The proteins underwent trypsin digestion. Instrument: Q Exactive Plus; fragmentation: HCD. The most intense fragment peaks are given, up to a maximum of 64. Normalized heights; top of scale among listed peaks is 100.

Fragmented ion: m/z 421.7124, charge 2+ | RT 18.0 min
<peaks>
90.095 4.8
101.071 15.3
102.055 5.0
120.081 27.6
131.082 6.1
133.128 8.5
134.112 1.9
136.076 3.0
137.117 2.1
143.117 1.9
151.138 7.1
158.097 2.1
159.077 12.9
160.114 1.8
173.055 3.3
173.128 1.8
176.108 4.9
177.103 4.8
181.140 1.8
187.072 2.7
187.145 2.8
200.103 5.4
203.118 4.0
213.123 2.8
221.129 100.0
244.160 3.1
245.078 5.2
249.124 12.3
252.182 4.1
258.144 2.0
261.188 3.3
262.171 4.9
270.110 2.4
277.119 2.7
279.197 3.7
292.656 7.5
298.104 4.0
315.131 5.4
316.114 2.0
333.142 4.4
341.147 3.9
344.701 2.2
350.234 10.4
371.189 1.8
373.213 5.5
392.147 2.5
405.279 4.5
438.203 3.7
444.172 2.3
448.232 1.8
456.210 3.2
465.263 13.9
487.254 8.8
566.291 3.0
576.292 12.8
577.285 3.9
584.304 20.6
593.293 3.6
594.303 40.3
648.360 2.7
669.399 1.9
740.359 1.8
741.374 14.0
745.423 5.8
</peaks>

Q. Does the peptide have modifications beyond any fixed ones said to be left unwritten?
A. Yes, modified as follows: a SILAC label on K7.

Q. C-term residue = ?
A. It is lysine (K).

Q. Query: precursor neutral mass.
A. A neutral mass of 841.410 Da follows from (m/z − 1.00728) × 2.

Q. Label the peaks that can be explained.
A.
101.071 imm Q
102.055 imm E
120.081 imm F
133.128 y1-H2O
134.112 y1-NH3
151.138 y1
159.077 internal-DA-CO
187.072 internal-DA
200.103 internal-AQ
221.129 a2
245.078 internal-ED
249.124 b2
261.188 y2-H2O
262.171 y2-NH3
277.119 internal-FE
279.197 y2
298.104 internal-EDA-H2O
315.131 internal-DAQ
316.114 internal-EDA
350.234 y3
371.189 y6++
392.147 internal-FED
444.172 internal-EDAQ
448.232 y4-NH3
465.263 y4
576.292 y5-H2O
594.303 y5
741.374 y6

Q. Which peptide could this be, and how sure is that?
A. TFEDAQK(+4.03), confident

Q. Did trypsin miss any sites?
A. No missed cleavages.

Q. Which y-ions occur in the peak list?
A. y1, y2, y3, y4, y5 and y6.

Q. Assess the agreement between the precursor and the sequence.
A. The calculated value is m/z 421.7133, and the resulting error is -2.0 ppm.

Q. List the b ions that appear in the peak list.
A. b2.